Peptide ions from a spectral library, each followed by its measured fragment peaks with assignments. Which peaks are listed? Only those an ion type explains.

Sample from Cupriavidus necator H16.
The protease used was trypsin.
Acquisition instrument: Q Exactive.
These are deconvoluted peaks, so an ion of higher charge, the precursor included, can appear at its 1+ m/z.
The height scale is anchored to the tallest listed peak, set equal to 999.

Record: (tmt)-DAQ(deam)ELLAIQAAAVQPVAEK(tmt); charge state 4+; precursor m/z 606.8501
1) (1283.709,180) <b(10)+>
2) (1212.690,223) <p++>
3) (1084.612,248) <b(8)+>
4) (999.608,35) <y(7)+>
5) (971.528,938) <b(7)+>
6) (900.489,565) <b(6)+>
7) (883.512,81) <y(6)-NH3+>
8) (882.533,79) <y(6)-H2O+>
9) (787.406,999) <b(5)+>
10) (772.480,805) <y(5)+>
11) (759.412,68) <a(5)+>
12) (675.425,136) <y(4)+>
13) (674.323,679) <b(4)+>
14) (657.414,109) <y(4)-H2O+>
15) (646.332,53) <a(4)+>
16) (576.358,719) <y(3)+>
17) (545.279,112) <b(3)+>
18) (505.321,251) <y(2)+>
19) (384.226,39) <int(AIQA)>
20) (376.278,544) <y(1)+>
21) (345.200,47) <b(1)+>
22) (342.179,85) <int(QAAA)>
23) (271.142,92) <int(QAA)>
24) (268.167,46) <int(PVA)>
25) (242.152,132) <int(IQ)>
26) (230.172,256) <tag ion>
27) (228.136,67) <int(VQ)>
28) (214.120,102) <int(AAA)>
29) (200.104,88) <int(QA)>
30) (197.130,114) <int(PV)>
31) (185.130,64) <int(LA)>
32) (172.109,35) <int(QA-CO)>
33) (171.114,61) <int(AV)>
34) (169.135,273) <int(PV-CO)>
35) (157.135,75) <int(LA-CO)>
36) (143.119,61) <int(AV-CO)>
37) (143.083,55) <int(AA)>
38) (102.056,56) <E immonium>
39) (101.072,164) <Q immonium>
Probability: 0.98

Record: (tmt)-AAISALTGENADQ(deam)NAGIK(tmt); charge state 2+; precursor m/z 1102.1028
1) (2203.204,999) <p+>
2) (1718.877,100) <y(15)+>
3) (1701.870,25) <y(15)-NH3+>
4) (1632.852,20) <y(14)+ isotope>
5) (1631.862,16) <y(14)+>
6) (1586.781,43) <b(14)+>
7) (1560.806,69) <y(13)+>
8) (1472.741,16) <b(13)+>
9) (1447.725,142) <y(12)+>
10) (1430.699,18) <y(12)-NH3+>
11) (1346.673,137) <y(11)+>
12) (1343.702,92) <b(12)+>
13) (1228.674,28) <b(11)+>
14) (1160.611,89) <y(9)+>
15) (1157.641,62) <b(10)+>
16) (1046.570,56) <y(8)+>
17) (1043.597,115) <b(9)+>
18) (1015.607,29) <a(9)+>
19) (975.533,61) <y(7)+>
20) (914.554,19) <b(8)+>
21) (896.545,15) <b(8)-H2O+>
22) (860.506,182) <y(6)+>
23) (857.532,138) <b(7)+>
24) (839.524,16) <b(7)-H2O+>
25) (756.484,242) <b(6)+>
26) (731.464,147) <y(5)+>
27) (728.489,27) <a(6)+>
28) (643.400,329) <b(5)+>
29) (625.388,101) <b(5)-H2O+>
30) (617.420,123) <y(4)+>
31) (615.406,63) <a(5)+>
32) (572.363,336) <b(4)+>
33) (554.352,44) <b(4)-H2O+>
34) (546.384,241) <y(3)+>
35) (544.369,26) <a(4)+>
36) (489.362,94) <y(2)+>
37) (485.331,393) <b(3)+>
38) (457.335,76) <a(3)+>
39) (430.159,16) <int(ENAD)>
40) (376.277,369) <y(1)+>
41) (372.246,526) <b(2)+>
42) (344.251,92) <a(2)+>
43) (301.209,270) <b(1)+>
44) (273.214,121) <a(1)+>
45) (230.172,519) <tag ion>
46) (186.089,32) <int(NA)>
47) (158.093,14) <int(NA-CO)>
Probability: 0.99

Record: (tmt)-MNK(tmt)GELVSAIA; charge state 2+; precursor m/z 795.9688
1) (1590.934,873) <p+>
2) (1501.889,95) <b(10)+>
3) (1388.800,545) <b(9)+>
4) (1370.788,343) <b(9)-H2O+>
5) (1317.764,999) <b(8)+>
6) (1299.753,387) <b(8)-H2O+>
7) (1289.770,76) <a(8)+>
8) (1230.730,662) <b(7)+>
9) (1202.734,182) <a(7)+>
10) (1131.663,711) <b(6)+>
11) (1103.670,164) <a(6)+>
12) (1018.579,735) <b(5)+>
13) (990.584,158) <a(5)+>
14) (475.255,118) <b(2)+>
15) (258.145,61) <int(VSA)>
16) (240.135,59) <int(VSA-H2O)>
17) (230.171,886) <tag ion>
18) (203.140,59) <y(2)+>
19) (102.056,52) <E immonium>
Probability: 0.99

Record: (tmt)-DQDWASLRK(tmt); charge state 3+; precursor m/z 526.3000
1) (1576.890,999) <p+>
2) (1232.698,129) <y(8)+>
3) (1201.619,28) <b(8)+>
4) (989.613,436) <y(6)+>
5) (971.598,30) <y(6)-H2O+>
6) (932.434,27) <b(6)+>
7) (845.400,44) <b(5)+>
8) (803.535,23) <y(5)+>
9) (786.506,55) <y(5)-NH3+>
10) (774.364,67) <b(4)+>
11) (746.371,53) <a(4)+>
12) (732.495,28) <y(4)+>
13) (715.469,107) <y(4)-NH3+>
14) (628.436,46) <y(3)-NH3+>
15) (588.284,431) <b(3)+>
16) (515.353,67) <y(2)-NH3+>
17) (473.258,37) <b(2)+>
18) (376.277,222) <y(1)+>
19) (345.199,110) <b(1)+>
20) (230.171,468) <tag ion>
21) (159.092,210) <W immonium>
22) (112.088,29) <R-NH3 immonium>
23) (101.072,27) <Q immonium>
Probability: 0.99